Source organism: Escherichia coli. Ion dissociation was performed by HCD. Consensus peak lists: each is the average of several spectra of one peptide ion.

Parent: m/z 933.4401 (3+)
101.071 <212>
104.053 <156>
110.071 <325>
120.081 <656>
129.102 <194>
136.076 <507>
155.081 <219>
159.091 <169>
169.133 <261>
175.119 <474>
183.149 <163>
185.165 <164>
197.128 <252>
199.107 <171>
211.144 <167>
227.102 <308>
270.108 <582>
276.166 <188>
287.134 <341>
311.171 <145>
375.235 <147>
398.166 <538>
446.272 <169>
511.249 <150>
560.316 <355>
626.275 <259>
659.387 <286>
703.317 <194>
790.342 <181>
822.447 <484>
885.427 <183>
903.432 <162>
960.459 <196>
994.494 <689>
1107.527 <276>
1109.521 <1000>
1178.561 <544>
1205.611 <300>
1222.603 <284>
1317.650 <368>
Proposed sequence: FDGFVHSIGFAPGDQ(deam)LDGDYVNAVTR (0.99)
Mods: deamidation on Q15
Chemical formula: C126H180N32O41
Calculated mass: 2797.2984 Da
Matched intensity: 64%
Bonds covered: 15 of 25
From protein: Enoyl-[acyl-carrier-protein] reductase [NADH] FabI (fabI, P0AEK4)
Protein positions: 85-110
Species: Escherichia coli
Residues the ladder does not order: F1-H6, S7-I8, P12-Q15, G18-D19
Labelled peaks: 175.119: y1, 276.166: y2, 375.235: y3, 446.272: y4, 560.316: y5, 659.387: y6, 822.447: y7, 994.494: y9, 1109.521: y10, 1222.603: y11, 703.317: b6, 903.432: b8, 960.459: b9, 1107.527: b10, 1178.561: b11, 885.427: b8-H2O, 155.081: internal PG, 270.108: internal PGD, 110.071: imm H, 120.081: imm F, 136.076: imm Y